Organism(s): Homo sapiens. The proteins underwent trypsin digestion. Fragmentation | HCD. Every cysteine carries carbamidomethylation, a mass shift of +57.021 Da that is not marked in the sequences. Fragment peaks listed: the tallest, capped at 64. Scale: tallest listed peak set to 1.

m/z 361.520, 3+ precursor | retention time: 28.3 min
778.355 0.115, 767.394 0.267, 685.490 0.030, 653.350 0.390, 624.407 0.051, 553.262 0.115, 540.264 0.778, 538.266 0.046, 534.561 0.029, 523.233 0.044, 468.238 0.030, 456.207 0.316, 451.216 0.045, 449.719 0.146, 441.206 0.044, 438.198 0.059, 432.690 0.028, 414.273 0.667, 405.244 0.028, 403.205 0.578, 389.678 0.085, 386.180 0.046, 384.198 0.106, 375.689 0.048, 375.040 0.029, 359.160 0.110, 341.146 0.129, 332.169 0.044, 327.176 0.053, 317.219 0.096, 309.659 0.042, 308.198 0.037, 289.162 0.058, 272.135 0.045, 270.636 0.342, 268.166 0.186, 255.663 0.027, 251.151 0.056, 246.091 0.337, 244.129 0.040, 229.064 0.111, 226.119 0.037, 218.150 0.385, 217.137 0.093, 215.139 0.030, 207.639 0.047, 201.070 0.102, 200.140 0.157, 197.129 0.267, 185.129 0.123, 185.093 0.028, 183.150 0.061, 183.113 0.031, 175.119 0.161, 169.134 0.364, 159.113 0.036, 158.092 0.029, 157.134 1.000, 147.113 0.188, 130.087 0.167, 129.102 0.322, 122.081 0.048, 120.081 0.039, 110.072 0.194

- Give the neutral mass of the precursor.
  1081.538 Da, found by subtracting 1.00728 from the m/z and multiplying the difference by 3.

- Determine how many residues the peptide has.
  9 residues long.

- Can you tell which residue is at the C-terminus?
  R = arginine.

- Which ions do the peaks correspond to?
  175.119 y1 +R; 289.162 y2 +N; 403.205 y3 +N; 540.264 y4 +H; 270.636 y4 2+; 653.350 y5 +L; 327.176 y5 2+; 767.394 y6 +N; 384.198 y6 2+; 449.719 y7 2+ +M; 185.129 b2 +AL; 158.092 y1-NH3; 272.135 y2-NH3; 386.180 y3-NH3; 523.233 y4-NH3; 375.689 y6-NH3 2+; 441.206 y7-NH3 2+; 332.169 b6-NH3 2+; 157.134 a2; 246.091 int MN; 251.151 int LH; 110.072 imm. H

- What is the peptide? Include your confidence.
  ALMNLHNNR (high, 90%)

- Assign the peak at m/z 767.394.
  Peak at m/z 767.394, assigned y6: the last 6 residues (NLHNNR), charge 1+.

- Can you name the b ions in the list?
  b2.

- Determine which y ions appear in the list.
  y1, y2, y3, y4, y5, y6 and y7.